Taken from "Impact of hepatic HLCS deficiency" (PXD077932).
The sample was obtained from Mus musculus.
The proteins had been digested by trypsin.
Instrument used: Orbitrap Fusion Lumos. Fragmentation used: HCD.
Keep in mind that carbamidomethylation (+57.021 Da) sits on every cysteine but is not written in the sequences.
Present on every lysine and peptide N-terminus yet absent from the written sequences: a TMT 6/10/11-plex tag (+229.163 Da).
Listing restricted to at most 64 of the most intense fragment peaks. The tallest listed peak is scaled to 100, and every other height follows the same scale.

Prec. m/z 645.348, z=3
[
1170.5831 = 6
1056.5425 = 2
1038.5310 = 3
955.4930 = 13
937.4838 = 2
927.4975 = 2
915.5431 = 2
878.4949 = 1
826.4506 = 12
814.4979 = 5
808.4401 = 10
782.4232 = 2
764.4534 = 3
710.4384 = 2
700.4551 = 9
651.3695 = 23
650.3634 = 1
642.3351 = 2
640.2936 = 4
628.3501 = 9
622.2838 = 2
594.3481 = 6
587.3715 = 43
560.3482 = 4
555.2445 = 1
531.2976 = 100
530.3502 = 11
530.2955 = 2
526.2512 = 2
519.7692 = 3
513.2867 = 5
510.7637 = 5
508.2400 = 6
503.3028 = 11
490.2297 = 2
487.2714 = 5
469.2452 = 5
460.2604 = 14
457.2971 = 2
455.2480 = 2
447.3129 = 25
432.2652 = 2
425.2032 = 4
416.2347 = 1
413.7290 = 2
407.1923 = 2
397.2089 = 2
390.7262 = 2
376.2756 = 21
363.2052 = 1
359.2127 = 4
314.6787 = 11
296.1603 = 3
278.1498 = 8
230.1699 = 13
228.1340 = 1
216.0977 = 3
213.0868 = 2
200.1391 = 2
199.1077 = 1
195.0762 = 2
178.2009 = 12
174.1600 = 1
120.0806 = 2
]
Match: ETAPPTETNLGM[Oxidation]AK
Estimated confidence: 99%
Other candidates: none found
PTMs: oxidation on M12; Calculated mass: 1933.0232 Da; Cleavages seen: 12 of 13; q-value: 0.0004; Source protein: Microtubule-associated protein 4 (Map4, P27546); Residues: 459-472; Observed mass: 1933.022 Da
Annotation: 376.2756 -> y1; 447.3129 -> y2; 594.3481 -> y3; 651.3695 -> y4; 764.4534 -> y5; 878.4949 -> y6; 359.2127 -> b1; 460.2604 -> b2; 531.2976 -> b3; 628.3501 -> b4; 826.4506 -> b6; 955.4930 -> b7; 1056.5425 -> b8; 1170.5831 -> b9; 530.3502 -> y3-CH4SO; 587.3715 -> y4-CH4SO; 700.4551 -> y5-CH4SO; 814.4979 -> y6-CH4SO; 915.5431 -> y7-CH4SO; 513.2867 -> b3-H2O; 808.4401 -> b6-H2O; 937.4838 -> b7-H2O; 1038.5310 -> b8-H2O; 432.2652 -> a2; 503.3028 -> a3; 927.4975 -> a7; 199.1077 -> int. PT; 200.1391 -> int. NL-CO; 216.0977 -> int. TN; 228.1340 -> int. NL; 278.1498 -> int. PPT-H2O; 296.1603 -> int. PPT; 425.2032 -> int. PPTE; 526.2512 -> int. PPTET; 640.2936 -> int. PPTETN; 230.1699 -> tag ion